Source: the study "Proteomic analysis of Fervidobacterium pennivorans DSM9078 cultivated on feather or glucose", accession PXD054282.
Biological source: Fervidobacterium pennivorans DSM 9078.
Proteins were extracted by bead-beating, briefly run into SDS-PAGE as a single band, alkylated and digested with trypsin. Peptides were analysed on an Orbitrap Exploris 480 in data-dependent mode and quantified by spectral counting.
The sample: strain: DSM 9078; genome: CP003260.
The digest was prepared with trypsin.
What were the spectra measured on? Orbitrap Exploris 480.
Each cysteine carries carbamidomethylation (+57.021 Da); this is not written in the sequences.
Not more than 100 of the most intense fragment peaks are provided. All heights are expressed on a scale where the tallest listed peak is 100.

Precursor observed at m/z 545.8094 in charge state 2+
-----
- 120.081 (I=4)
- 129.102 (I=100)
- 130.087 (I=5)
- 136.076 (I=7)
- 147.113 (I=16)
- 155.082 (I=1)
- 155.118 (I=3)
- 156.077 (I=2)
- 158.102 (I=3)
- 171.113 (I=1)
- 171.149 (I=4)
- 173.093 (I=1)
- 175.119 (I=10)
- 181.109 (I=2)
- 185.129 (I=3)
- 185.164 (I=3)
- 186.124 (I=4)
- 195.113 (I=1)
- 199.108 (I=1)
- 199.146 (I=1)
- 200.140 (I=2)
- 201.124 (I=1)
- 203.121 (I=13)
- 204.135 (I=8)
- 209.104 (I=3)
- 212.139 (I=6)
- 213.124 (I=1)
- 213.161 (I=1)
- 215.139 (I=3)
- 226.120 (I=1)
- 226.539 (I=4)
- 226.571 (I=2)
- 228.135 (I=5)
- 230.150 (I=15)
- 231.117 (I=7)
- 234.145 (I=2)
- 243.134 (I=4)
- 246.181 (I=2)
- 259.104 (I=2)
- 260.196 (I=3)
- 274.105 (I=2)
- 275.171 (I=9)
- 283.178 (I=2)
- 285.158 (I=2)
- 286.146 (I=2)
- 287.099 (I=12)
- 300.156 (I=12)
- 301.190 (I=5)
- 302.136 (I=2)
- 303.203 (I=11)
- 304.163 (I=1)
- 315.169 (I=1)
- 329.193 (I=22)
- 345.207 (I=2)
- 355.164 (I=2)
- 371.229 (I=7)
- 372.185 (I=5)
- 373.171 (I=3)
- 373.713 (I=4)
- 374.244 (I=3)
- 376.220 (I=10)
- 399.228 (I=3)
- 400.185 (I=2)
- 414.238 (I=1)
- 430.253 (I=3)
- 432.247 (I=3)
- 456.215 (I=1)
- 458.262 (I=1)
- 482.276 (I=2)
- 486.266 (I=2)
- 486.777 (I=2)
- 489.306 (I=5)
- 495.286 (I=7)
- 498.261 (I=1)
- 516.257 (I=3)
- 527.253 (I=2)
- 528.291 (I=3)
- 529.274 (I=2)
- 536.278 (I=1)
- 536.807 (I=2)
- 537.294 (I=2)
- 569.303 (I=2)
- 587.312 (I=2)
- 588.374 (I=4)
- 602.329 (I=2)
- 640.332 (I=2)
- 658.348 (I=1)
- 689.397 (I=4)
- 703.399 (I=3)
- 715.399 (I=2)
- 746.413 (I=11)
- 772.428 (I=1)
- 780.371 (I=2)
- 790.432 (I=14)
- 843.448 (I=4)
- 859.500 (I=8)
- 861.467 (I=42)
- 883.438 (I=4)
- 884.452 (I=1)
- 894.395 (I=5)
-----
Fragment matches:
147.113 → y1 +K
204.135 → y2 +G
275.171 → y3 +A
376.220 → y4 +T
489.306 → y5 +L
588.374 → y6 +V
703.399 → y7 +D
790.432 → y8 +S
861.467 → y9 +A
495.286 → y10²⁺ +K
230.150 → b2 +TK
301.190 → b3 +A
715.399 → b7
129.102 → y1-H2O
130.087 → y1-NH3
186.124 → y2-H2O
772.428 → y8-H2O
486.777 → y10-NH3²⁺
212.139 → b2-H2O
213.124 → b2-NH3
283.178 → b3-H2O
536.807 → precursor-H2O²⁺
537.294 → precursor-NH3²⁺
274.105 → internal-ASD
302.136 → internal-SDV
373.171 → internal-ASDV
Proposed sequence: TKASDVLTAGK
Est. probability: 0.99
Elemental formula: C46H83N13O17
Monoisotopic mass: 1089.6030 Da
Cleavages seen: 10 of 10
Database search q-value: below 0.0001
Protein match: (E)-4-hydroxy-3-methyl-but-2-enyl pyrophosphate reductase (Ferpe_1885, H9UEJ1)
Protein positions: 539-549
Protein's organism: Fervidobacterium pennivorans
Observed mass: 1089.604 Da